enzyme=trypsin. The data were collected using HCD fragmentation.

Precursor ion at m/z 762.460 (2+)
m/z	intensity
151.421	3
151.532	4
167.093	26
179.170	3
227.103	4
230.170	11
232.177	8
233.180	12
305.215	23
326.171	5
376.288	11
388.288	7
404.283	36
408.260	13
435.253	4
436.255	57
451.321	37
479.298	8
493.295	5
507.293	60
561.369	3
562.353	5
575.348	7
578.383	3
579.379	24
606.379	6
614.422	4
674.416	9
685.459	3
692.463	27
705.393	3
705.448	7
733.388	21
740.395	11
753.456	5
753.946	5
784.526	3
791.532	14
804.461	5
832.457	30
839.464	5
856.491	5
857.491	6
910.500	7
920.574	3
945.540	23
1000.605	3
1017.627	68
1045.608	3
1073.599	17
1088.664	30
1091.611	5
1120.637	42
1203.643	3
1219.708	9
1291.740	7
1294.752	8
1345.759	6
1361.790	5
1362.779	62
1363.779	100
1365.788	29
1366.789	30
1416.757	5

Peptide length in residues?
8 residues long.

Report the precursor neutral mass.
1522.905 Da. Working: subtract the proton mass 1.00728 from the m/z, then multiply by 2.

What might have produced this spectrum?
(tmtpro)-VPIAVC(cam)EK(tmtpro)
Estimated probability: 98%
Other contenders: nothing close

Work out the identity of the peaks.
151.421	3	?
151.532	4	?
167.093	26	?
179.170	3	?
227.103	4	?
230.170	11	?
232.177	8	?
233.180	12	?
305.215	23	tag ion
326.171	5	?
376.288	11	a1
388.288	7	?
404.283	36	b1
408.260	13	?
435.253	4	?
436.255	57	?
451.321	37	y1
479.298	8	?
493.295	5	?
507.293	60	?
561.369	3	?
562.353	5	y2-H2O
575.348	7	?
578.383	3	?
579.379	24	?
606.379	6	?
614.422	4	b3
674.416	9	?
685.459	3	b4
692.463	27	?
705.393	3	?
705.448	7	?
733.388	21	?
740.395	11	y3
753.456	5	p-H2O++
753.946	5	p-NH3++
784.526	3	b5
791.532	14	?
804.461	5	?
832.457	30	?
839.464	5	y4
856.491	5	?
857.491	6	?
910.500	7	y5
920.574	3	?
945.540	23	?
1000.605	3	?
1017.627	68	?
1045.608	3	a7
1073.599	17	b7
1088.664	30	?
1091.611	5	?
1120.637	42	y7
1203.643	3	?
1219.708	9	?
1291.740	7	?
1294.752	8	?
1345.759	6	?
1361.790	5	?
1362.779	62	?
1363.779	100	?
1365.788	29	?
1366.789	30	?
1416.757	5	?